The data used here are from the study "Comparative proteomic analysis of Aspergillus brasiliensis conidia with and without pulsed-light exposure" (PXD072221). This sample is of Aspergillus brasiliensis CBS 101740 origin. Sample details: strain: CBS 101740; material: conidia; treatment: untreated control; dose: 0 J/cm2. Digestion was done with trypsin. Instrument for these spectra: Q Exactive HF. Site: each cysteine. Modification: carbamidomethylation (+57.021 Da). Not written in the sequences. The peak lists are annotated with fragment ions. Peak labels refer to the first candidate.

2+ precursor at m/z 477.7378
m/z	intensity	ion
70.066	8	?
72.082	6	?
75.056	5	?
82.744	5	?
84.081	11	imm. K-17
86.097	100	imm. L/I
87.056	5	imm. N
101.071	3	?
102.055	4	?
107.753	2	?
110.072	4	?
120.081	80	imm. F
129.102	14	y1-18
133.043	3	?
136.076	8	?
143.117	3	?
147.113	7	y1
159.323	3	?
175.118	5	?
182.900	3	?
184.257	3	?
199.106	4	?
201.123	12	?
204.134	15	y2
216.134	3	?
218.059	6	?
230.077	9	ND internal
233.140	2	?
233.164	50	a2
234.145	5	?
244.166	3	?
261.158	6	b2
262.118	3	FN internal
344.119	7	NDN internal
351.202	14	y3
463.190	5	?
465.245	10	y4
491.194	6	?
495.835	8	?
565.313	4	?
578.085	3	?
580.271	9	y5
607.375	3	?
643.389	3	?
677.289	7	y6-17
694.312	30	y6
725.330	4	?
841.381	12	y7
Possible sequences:
  LFNDNFGK (near certain, 99%)
Elemental formula: C44H63N11O13
Calculated monoisotopic mass: 953.4607 Da
Precursor error: +0.4 ppm
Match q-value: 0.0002
Observed mass: 953.461 Da
Order taken from the database: none